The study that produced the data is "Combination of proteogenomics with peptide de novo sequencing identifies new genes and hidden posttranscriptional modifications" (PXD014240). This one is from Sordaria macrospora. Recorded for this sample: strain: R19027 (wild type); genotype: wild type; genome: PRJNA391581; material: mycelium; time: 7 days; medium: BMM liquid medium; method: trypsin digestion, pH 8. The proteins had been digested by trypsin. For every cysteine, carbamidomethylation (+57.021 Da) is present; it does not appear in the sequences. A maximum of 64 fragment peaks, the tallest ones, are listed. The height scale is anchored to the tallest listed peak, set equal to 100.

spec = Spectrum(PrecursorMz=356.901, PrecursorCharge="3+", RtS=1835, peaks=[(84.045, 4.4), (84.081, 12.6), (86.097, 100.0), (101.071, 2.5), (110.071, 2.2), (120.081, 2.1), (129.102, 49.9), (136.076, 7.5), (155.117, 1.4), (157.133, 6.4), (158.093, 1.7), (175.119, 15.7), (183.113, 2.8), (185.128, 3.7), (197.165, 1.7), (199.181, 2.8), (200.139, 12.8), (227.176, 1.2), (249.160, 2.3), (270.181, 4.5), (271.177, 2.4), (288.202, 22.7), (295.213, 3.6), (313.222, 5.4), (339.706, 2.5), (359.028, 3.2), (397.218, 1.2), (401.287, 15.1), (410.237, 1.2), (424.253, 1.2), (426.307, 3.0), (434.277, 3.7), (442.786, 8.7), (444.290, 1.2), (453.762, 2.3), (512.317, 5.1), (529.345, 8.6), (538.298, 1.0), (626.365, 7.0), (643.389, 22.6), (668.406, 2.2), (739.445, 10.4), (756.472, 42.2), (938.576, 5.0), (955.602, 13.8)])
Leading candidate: LAKLNQILR [0.90]; or LAKLNQLLR [0.05]
I/L variants: identical fragment masses.
Mods: none
Theoretical neutral mass: 1067.6815 Da
Explained intensity: 80%
Neutral mass: 1067.681 Da
Residues the ladder does not order: none
Fragment matches (best match):
84.05: Q-NH3 immonium
84.08: K-NH3 immonium
86.10: L/I immonium
101.07: Q immonium
157.13: a2
158.09: y1-NH3
175.12: y1
185.13: b2
199.18: internal IL-CO
200.14: internal AK
227.18: internal IL
271.18: y2-NH3
288.20: y2
295.21: b3-H2O
313.22: b3
401.29: y3
426.31: b4
434.28: y7-NH3(2+)
442.79: y7(2+)
512.32: y4-NH3
529.35: y4
626.37: y5-NH3
643.39: y5
668.41: b6
739.45: y6-NH3
756.47: y6
938.58: y8-NH3
955.60: y8